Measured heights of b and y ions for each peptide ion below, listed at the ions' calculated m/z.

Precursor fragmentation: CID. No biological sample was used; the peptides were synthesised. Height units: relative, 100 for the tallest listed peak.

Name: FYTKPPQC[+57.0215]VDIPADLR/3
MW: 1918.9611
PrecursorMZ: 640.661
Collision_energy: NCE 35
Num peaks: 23
286.164 5 y5++
288.203 14 y2
311.139 11 b2
412.187 4 b3
474.267 2 y4
511.742 4 b8++
529.769 3 y9++
540.282 3 b4
561.276 4 b9++
571.320 39 y5
618.790 6 b10++
675.332 5 b11++
684.404 6 y6
690.851 25 y12++
754.898 10 y13++
799.431 21 y7
805.422 100 y14++
816.890 5 b14++
862.446 1 b7
886.954 7 y15++
898.499 4 y8
1058.530 2 y9
1349.656 2 b11

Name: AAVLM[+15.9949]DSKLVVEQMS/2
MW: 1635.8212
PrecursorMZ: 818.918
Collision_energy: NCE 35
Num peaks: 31
242.150 1 b3
355.234 2 b4
365.149 7 y3
473.257 1 b9++
494.192 13 y4
502.269 4 b5
510.773 1 y9++
522.792 7 b10++
572.326 14 b11++
593.260 21 y5
617.296 7 b6
636.847 26 b12++
641.805 1 y11++
692.328 10 y6
698.347 5 y12++
700.876 74 b13++
704.328 6 b7
747.881 2 y13++
766.397 100 b14++
783.399 8 y14++
805.412 4 y7
832.423 4 b8
933.507 2 y8
945.507 11 b9
1020.539 3 y9
1044.576 57 b10
1135.566 3 y10
1143.644 64 b11
1272.687 25 b12
1282.602 2 y11
1400.745 5 b13

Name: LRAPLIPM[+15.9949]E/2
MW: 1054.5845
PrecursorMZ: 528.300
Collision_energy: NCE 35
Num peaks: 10
270.192 1 b2
341.230 1 b3
392.149 99 y3
454.773 8 b8++
505.233 18 y4
551.366 3 b5
664.450 100 b6
715.370 1 y6
786.407 2 y7
908.539 1 b8

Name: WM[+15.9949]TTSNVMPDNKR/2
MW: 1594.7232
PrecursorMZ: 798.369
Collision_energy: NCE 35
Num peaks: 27
303.214 2 y2
334.122 7 b2
380.692 7 y6++
417.257 18 y3
430.226 1 y7++
435.170 4 b3
530.764 3 y9++
532.284 7 y4
536.217 2 b4
581.288 4 y10++
623.249 9 b5
629.337 100 y5
631.812 19 y11++
705.329 13 y12++
711.313 4 b12++
737.292 4 b6
760.377 61 y6
836.361 9 b7
859.445 12 y7
967.401 16 b8
973.488 15 y8
1060.520 21 y9
1161.568 9 y10
1179.481 9 b10
1262.616 29 y11
1293.524 2 b11
1421.619 6 b12

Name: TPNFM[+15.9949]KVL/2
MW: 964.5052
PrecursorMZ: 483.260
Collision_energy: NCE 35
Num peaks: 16
199.108 8 b2
231.170 7 y2
313.151 1 b3
327.188 2 y5++
359.265 5 y3
368.178 6 b6++
384.210 14 y6++
417.713 100 b7++
432.736 38 y7++
460.219 20 b4
506.301 11 y4
607.254 5 b5
653.369 6 y5
735.349 20 b6
767.412 13 y6
834.418 20 b7

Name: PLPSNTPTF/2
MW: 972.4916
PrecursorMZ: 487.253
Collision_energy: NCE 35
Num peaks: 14
166.086 27 y1
211.144 7 b2
267.134 6 y2
308.197 1 b3
364.187 90 y3
395.229 11 b4
465.234 100 y4
509.272 44 b5
579.277 4 y5
610.320 87 b6
666.309 1 y6
707.372 4 b7
763.362 4 y7
808.420 47 b8

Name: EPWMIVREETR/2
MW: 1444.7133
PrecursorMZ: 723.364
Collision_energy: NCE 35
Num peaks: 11
276.167 17 y2
395.214 7 y6++
405.209 3 y3
517.277 1 y8++
534.252 2 y4
610.316 4 y9++
658.843 100 y10++
912.476 1 b7
1041.519 8 b8
1170.561 19 b9
1271.609 2 b10

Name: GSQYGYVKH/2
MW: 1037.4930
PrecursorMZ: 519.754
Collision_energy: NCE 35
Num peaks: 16
156.077 65 y1
273.119 12 b3
284.172 19 y2
302.166 4 y5++
383.240 25 y3
436.183 17 b4
442.219 23 b8++
447.727 19 y7++
491.243 40 y8++
493.204 33 b5
546.303 15 y4
603.325 100 y5
656.267 13 b6
755.336 42 b7
766.388 54 y6
883.431 63 b8

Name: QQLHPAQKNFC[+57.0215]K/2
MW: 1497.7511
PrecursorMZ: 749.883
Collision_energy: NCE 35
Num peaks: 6
568.255 9 y4
676.830 45 b11++
685.854 9 y11++
696.350 27 y5
992.498 100 y8
1129.557 18 y9